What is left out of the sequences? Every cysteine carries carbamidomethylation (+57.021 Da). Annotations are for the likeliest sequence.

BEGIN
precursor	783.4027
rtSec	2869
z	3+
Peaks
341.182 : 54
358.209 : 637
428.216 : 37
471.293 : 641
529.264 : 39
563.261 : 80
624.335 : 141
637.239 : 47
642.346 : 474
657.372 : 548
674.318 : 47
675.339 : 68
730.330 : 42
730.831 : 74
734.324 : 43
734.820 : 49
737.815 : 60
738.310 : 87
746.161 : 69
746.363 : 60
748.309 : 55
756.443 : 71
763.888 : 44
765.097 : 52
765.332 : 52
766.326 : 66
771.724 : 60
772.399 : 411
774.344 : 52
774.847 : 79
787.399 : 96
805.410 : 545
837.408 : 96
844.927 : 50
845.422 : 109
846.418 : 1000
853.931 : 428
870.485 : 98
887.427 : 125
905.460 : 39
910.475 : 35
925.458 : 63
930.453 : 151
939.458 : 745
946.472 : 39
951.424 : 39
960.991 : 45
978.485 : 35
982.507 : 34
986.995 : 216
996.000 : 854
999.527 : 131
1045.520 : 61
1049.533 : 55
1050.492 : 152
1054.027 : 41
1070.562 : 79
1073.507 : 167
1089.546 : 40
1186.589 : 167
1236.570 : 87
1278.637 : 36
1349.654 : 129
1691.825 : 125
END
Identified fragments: 341.182 [y3-NH3+], 358.209 [y3+], 428.216 [b5+], 471.293 [y4+], 529.264 [b6+], 624.335 [b7-H2O+], 642.346 [b7+], 657.372 [y5+], 674.318 [PFTQAE internal], 756.443 [y6+], 763.888 [y13-NH3++], 772.399 [y13++], 787.399 [b8-H2O+], 805.410 [b8+], 844.927 [y14-H2O++], 845.422 [y14-NH3++], 853.931 [y14++], 870.485 [y7+], 910.475 [y15++], 960.991 [y16++], 982.507 [y8-NH3+], 999.527 [y8+], 1045.520 [y18-NH3++], 1049.533 [b10+], 1054.027 [y18++], 1070.562 [y9+], 1089.546 [y19++], 1278.637 [b12+], 1691.825 [b16+]
Peptide call: VAAADTIYPFTQAENVWLPNK (confidence 0.99)
Modified residues: none
Chemical formula: C109H162N26O32
Monoisotopic mass: 2347.1848 Da
Matched intensity: 50%
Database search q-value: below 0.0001
Neutral mass: 2347.186 Da
Order taken from the database: V1-A2, A4-D5, P9-F10, T11-Q12, P19-K21

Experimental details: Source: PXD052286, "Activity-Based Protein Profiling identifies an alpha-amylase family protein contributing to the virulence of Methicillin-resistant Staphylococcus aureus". The specimen is from Staphylococcus aureus. Recorded for this sample: strain: USA300 JE2; material: cells; medium: tryptic soy agar with 100 mM MgCl2; time: 24 h growth; extract: streptavidin enrichment of probe-labelled proteins. Proteins were digested with trypsin. The instrument was LTQ Orbitrap, and the fragmentation method was CID.